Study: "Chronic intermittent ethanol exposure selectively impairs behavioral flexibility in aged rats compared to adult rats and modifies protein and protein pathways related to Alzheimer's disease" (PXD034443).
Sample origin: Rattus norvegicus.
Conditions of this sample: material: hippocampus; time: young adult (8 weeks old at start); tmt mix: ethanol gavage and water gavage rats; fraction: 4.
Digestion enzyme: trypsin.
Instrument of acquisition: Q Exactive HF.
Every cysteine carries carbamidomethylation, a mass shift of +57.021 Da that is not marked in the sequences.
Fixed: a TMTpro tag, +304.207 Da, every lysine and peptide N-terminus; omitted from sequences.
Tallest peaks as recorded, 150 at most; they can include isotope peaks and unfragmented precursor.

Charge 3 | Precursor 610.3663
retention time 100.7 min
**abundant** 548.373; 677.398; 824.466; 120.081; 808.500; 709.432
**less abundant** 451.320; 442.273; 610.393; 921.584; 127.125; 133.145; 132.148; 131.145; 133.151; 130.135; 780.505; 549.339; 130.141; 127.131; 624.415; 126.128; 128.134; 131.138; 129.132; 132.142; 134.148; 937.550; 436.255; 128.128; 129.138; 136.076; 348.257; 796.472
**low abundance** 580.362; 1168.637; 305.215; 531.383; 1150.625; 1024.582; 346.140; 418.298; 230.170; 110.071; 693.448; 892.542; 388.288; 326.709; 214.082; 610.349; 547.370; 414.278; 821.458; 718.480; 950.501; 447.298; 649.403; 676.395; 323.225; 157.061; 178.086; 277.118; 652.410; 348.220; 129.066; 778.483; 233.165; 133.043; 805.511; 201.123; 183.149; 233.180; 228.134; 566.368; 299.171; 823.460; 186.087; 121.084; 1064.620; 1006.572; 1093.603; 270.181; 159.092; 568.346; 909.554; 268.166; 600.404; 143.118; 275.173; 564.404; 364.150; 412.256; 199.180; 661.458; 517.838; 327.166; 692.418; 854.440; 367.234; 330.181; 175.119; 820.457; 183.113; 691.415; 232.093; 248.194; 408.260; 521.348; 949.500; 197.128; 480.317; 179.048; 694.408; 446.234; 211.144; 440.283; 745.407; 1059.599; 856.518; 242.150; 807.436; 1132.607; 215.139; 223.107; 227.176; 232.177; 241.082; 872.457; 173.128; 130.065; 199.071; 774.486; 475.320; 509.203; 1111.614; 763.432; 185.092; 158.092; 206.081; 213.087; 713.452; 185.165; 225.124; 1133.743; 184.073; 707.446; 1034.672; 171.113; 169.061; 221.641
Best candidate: MLQFISSGLPK
Confidence in the match: very strong
Theoretical neutral mass: 1828.0778 Da; Bonds covered: 10 of 10; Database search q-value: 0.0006; Protein match: Aconitate hydratase, mitochondrial (Aco2, Q9ER34); Residues: 107-117; Order not shown by the fragments: none
Assignments:
120.081,imm. F
121.084,imm. F iso1
126.128,tag reporter
127.125,tag reporter
127.131,tag reporter
128.128,tag reporter
128.134,tag reporter
129.132,tag reporter
129.138,tag reporter
130.135,tag reporter
130.141,tag reporter
131.138,tag reporter
131.145,tag reporter
132.142,tag reporter
132.148,tag reporter
133.145,tag reporter
133.151,tag reporter
134.148,tag reporter
143.118,int(GL-28)
171.113,int(GL)
173.128,int(IS-28)
183.113,int(IS-18)
183.149,int(LP-28)
201.123,int(IS)
211.144,int(LP)
214.082,int(SSG-18)
232.093,int(SSG)
242.150,int(LQ)
268.166,int(GLP)
305.215,intact tag
408.260,a(1)
436.255,b(1)
451.320,y(1)
521.348,a(2)
548.373,y(2)
549.339,b(2)
649.403,a(3)
661.458,y(3)
677.398,b(3)
718.480,y(4)
796.472,a(4)
805.511,y(5)
807.436,b(4)-17
824.466,b(4)
892.542,y(6)
909.554,a(5)
937.550,b(5)
1006.572,b(6)-18
1024.582,b(6)
1093.603,b(7)-18
1111.614,b(7)
1150.625,b(8)-18
1168.637,b(8)